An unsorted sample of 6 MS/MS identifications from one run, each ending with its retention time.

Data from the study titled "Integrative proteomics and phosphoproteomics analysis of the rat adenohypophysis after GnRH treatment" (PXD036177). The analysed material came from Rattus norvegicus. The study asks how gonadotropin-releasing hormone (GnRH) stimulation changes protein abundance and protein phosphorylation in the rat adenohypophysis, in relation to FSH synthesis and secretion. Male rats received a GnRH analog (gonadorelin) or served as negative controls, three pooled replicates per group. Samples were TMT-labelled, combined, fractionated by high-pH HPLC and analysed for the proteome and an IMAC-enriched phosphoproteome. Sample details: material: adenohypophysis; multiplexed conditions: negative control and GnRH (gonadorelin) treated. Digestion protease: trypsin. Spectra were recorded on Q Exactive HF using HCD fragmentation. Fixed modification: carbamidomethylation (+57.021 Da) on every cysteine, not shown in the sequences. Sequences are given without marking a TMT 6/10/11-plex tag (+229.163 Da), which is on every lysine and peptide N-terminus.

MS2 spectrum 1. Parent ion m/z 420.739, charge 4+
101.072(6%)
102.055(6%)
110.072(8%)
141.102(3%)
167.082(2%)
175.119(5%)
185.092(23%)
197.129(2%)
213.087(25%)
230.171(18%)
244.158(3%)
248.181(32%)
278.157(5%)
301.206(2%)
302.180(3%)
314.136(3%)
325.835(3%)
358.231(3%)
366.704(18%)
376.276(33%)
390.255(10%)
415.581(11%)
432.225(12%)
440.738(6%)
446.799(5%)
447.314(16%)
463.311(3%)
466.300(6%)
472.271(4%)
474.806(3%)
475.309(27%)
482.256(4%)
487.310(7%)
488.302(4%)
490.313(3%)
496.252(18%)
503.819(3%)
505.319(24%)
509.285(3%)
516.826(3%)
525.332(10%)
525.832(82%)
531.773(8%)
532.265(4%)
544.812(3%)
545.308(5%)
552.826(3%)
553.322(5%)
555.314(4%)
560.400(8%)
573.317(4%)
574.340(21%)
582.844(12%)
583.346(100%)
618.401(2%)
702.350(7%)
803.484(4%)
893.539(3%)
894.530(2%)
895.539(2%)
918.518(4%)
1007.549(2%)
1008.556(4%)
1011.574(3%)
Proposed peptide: VHHEMQALEK (99%)
Peak assignments: y1 (376.276), y2 (505.319), y3 (618.401), b2 (466.300), b3++ (302.180), b4++ (366.704), b5++ (432.225), b6++ (496.252), b7++ (531.773), y2-H2O (487.310), y2-H2O++ (244.158), imm Q (101.072), imm E (102.055), imm H (110.072), whole tag (230.171)
Recorded at 19.9 min

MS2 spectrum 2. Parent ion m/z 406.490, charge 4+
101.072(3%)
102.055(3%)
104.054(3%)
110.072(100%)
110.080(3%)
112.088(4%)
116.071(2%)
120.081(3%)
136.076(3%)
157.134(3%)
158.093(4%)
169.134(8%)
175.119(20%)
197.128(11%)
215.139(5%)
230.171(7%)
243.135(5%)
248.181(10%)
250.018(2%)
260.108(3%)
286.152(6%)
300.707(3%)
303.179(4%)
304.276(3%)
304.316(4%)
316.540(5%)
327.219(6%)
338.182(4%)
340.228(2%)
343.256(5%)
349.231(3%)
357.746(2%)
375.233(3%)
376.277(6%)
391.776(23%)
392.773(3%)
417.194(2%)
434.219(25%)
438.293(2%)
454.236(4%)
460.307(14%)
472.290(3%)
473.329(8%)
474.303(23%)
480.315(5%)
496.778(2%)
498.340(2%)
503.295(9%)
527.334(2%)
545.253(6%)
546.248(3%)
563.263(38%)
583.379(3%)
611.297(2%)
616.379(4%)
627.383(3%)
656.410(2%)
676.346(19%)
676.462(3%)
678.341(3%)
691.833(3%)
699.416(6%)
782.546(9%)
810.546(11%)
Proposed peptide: RLTPLHLEMQR (98%)
Peak assignments: y1 (175.119), y2 (303.179), y3 (434.219), y4 (563.263), y5 (676.346), b3++ (300.707), b4++ (349.231), b5 (810.546), b6++ (474.303), b6+++ (316.540), y1-NH3 (158.093), y2-NH3 (286.152), y3-NH3 (417.194), y4-H2O (545.253), b3-NH3 (583.379), b4-H2O++ (340.228), a5 (782.546), int. LT-H2O (197.128), int. LT (215.139), int. LE (243.135), int. MQ (260.108), imm Q (101.072), imm E (102.055), imm M (104.054), imm H (110.072), imm R-NH3 (112.088), whole tag (230.171)
Recorded at 29.9 min

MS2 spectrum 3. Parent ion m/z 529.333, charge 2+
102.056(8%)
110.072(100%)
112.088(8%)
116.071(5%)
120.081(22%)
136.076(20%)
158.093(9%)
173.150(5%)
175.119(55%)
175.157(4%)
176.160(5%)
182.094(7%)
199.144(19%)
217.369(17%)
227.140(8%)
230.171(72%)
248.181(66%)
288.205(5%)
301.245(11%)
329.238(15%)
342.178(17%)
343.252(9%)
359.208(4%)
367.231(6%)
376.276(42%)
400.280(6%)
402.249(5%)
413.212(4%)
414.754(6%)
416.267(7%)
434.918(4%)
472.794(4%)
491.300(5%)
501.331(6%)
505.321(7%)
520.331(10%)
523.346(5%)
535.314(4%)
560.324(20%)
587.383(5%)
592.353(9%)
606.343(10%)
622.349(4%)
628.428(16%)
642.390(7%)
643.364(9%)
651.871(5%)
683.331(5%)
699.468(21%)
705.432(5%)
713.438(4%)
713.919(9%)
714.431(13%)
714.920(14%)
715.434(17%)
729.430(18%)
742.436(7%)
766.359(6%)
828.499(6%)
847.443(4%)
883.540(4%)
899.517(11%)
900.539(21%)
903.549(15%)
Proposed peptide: VSLVAPSR (95%)
Peak assignments: y1 (175.119), y3 (359.208), y6 (642.390), y7 (729.430), b1 (329.238), b2 (416.267), b4 (628.428), b5 (699.468), b7 (883.540), y1-NH3 (158.093), y3-NH3 (342.178), y4-NH3 (413.212), a1 (301.245), p-H2O++ (520.331), imm R-NH3 (112.088), whole tag (230.171)
Recorded at 29.6 min

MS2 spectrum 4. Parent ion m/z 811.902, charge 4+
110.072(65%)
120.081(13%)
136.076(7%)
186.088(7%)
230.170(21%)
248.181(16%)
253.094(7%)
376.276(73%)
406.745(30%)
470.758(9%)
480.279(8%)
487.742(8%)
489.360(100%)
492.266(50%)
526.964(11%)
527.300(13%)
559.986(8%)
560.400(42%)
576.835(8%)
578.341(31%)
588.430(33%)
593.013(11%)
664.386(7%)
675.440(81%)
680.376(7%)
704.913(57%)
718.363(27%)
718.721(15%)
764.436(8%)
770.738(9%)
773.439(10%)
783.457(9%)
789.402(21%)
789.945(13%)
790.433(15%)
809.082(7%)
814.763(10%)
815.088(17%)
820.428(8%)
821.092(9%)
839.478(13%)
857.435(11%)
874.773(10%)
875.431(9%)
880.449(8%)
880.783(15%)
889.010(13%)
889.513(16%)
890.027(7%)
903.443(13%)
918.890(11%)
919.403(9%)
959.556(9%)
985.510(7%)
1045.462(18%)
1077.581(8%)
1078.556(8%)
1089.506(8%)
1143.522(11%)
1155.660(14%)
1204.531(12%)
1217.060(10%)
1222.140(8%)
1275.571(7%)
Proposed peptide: FDPEANADDACTYHPGVPVFHDALK (99%)
Peak assignments: y1 (376.276), y2 (489.360), y3 (560.400), y5++ (406.745), y6 (959.556), y6++ (480.279), y8++ (578.341), y11++ (704.913), y12++ (773.439), y15++ (985.510), y17++ (1078.556), b2 (492.266), b4 (718.363), b5 (789.402), b6 (903.443), b8 (1089.506), b9 (1204.531), b10 (1275.571), b14++ (918.890), b17++ (1045.462), b19++ (1143.522), b20++ (1217.060), y12-H2O++ (764.436), int. AN (186.088), int. HD (253.094), imm H (110.072), imm F (120.081), imm Y (136.076), whole tag (230.170)
Recorded at 44.3 min

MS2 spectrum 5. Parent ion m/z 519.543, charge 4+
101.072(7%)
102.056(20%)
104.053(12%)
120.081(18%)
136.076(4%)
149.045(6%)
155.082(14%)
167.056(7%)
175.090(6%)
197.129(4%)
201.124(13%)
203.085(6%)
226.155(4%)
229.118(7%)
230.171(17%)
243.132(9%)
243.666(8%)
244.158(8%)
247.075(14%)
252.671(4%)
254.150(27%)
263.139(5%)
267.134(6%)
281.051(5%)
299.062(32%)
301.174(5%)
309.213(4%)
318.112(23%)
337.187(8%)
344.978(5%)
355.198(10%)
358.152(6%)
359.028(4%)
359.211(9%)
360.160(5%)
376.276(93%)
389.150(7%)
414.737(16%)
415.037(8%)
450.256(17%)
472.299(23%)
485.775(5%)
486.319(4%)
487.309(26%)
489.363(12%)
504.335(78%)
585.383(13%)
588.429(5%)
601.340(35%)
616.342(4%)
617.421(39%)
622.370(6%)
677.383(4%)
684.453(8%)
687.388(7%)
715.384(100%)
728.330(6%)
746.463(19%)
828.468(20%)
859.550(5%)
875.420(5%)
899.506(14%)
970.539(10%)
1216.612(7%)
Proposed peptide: ELENLAAMDLELQK (99%)
Peak assignments: y1 (376.276), y2 (504.335), y2++ (252.671), y3 (617.421), y3++ (309.213), y4 (746.463), y5 (859.550), b1 (359.211), b2 (472.299), b3 (601.340), b4 (715.384), b5 (828.468), b6 (899.506), b7 (970.539), b9 (1216.612), y2-NH3 (487.309), y2-NH3++ (244.158), a4 (687.388), int. AM-CO (175.090), int. DL-CO (201.124), int. AM (203.085), int. DL (229.118), int. LE (243.132), int. MD (247.075), int. AMD (318.112), int. MDL (360.160), int. AAMD (389.150), imm Q (101.072), imm E (102.056), imm M (104.053), whole tag (230.171)
Recorded at 49.3 min

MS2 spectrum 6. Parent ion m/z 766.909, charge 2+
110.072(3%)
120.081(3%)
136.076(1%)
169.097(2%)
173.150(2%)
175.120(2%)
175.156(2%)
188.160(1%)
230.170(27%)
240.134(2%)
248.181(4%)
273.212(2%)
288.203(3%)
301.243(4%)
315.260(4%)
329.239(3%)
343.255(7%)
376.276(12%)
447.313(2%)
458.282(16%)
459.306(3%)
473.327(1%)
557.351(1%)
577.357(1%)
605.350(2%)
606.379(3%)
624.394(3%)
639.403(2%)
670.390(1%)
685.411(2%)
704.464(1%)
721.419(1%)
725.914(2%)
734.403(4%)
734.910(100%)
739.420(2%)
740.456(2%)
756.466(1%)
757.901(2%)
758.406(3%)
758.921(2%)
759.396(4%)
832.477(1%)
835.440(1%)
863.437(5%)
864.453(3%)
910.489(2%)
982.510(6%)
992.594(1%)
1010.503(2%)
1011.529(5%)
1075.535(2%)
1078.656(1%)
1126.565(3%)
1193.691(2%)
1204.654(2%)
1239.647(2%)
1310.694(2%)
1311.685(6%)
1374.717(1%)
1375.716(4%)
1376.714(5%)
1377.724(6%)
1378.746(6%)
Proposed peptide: LDFEEFM(ox)K (99%)
Peak assignments: y1 (376.276), y6 (1075.535), b1 (343.255), b2 (458.282), b3 (605.350), b5 (863.437), b6 (1010.503), y3-CH4SO (606.379), y7-CH4SO (1126.565), a1 (315.260), a3 (577.357), a5 (835.440), a6 (982.510), p-CH4SO++ (734.910), p-H2O++ (757.901), imm F (120.081), whole tag (230.170), p-H2O++ isotope (758.406)
Recorded at 46.9 min